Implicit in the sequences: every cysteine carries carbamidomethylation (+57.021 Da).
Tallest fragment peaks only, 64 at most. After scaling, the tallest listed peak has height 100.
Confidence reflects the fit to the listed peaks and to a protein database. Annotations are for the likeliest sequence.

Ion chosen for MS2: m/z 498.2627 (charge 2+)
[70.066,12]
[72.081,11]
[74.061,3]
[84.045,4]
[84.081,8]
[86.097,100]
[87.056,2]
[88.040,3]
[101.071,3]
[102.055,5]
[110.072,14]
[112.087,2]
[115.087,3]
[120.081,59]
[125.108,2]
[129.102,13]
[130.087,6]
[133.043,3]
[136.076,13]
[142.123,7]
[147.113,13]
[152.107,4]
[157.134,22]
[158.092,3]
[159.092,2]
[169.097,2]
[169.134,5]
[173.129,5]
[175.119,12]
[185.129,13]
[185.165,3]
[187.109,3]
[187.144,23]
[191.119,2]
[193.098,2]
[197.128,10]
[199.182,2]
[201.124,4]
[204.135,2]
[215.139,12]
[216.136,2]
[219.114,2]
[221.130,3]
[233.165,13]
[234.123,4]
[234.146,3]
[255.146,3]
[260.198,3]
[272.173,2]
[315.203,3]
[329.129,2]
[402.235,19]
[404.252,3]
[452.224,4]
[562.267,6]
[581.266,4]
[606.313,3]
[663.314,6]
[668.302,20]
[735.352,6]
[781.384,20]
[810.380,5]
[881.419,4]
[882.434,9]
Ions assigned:
m/z 175.12: y(1) +R
m/z 452.22: y(3) +NY
m/z 581.27: y(4) +E
m/z 668.30: y(5) +S
m/z 781.38: y(6) +L
m/z 882.43: y(7) +T
m/z 215.14: b(2) +LT
m/z 158.09: y(1)-NH3
m/z 197.13: b(2)-H2O
m/z 187.14: a(2)
m/z 173.13: internal-LS-CO
m/z 201.12: internal-LS
m/z 74.06: Imm-T
m/z 84.05: Imm-E-H2O
m/z 86.10: Imm-L/I
m/z 87.06: Imm-N
m/z 102.06: Imm-E
m/z 112.09: Imm-R-NH3
m/z 136.08: Imm-Y
Call: LTLSENYR
Reliability: high, 99%
Runners-up: none
Molecular formula: C43H70N12O15
Calculated mass: 994.5084 Da
Precursor error: +2.5 ppm
Backbone bonds with an ion: 6 of 7
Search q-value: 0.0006
Protein: FERM domain-containing protein (frm-4, H2KYZ7)
Taxon: Caenorhabditis elegans

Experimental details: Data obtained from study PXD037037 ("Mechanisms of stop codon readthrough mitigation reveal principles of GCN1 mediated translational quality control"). The study covers Caenorhabditis elegans and Homo sapiens. Protease used: trypsin. Acquisition details: instrument Q Exactive HF, fragmentation HCD.